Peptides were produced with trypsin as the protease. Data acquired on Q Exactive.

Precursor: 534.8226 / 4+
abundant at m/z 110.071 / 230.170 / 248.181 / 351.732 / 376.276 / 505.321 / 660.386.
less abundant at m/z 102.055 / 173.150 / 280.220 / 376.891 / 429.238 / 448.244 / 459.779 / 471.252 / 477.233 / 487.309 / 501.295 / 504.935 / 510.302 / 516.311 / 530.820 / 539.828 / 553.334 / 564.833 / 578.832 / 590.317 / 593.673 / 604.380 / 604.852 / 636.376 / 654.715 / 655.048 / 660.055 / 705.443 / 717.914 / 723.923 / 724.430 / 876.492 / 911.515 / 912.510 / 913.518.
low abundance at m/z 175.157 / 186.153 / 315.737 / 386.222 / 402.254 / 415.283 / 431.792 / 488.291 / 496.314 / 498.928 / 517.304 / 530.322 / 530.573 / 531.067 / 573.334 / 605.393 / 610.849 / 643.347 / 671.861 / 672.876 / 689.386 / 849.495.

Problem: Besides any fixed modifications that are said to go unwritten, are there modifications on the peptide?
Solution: Yes, the peptide has a TMT 6/10/11-plex tag on the N-terminus, a TMT 6/10/11-plex tag on K1, a TMT 6/10/11-plex tag on K8 and a TMT 6/10/11-plex tag on K10.

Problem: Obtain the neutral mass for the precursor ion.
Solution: It comes to 2135.261 Da, via (m/z − 1.00728) × 4.

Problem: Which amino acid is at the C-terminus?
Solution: Lysine, symbol K.

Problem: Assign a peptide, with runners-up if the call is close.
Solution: (tmt)-K(tmt)DTLDNEK(tmt)EK(tmt) - secure

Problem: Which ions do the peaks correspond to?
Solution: 376.276 -> y1, 505.321 -> y2, 431.792 -> y3++, 496.314 -> y4++, 553.334 -> y5++, 610.849 -> y6++, 717.914 -> y8++, 351.732 -> b2++, 402.254 -> b3++, 516.311 -> b5++, 573.334 -> b6++, 487.309 -> y2-H2O, 488.291 -> y2-NH3, 530.322 -> p-H2O++++, 102.055 -> imm(E), 230.170 -> whole tag, 530.573 -> p-H2O++++ iso1, 530.820 -> p-H2O++++ iso2, 531.067 -> p-H2O++++ iso3

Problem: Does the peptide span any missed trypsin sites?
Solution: Missed cleavage count: 2; located after K1 and K8.

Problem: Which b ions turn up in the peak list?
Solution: b2, b3, b5 and b6.

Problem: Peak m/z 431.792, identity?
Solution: Identity of m/z 431.792: y3++ - the last 3 residues (KEK), charge 2+.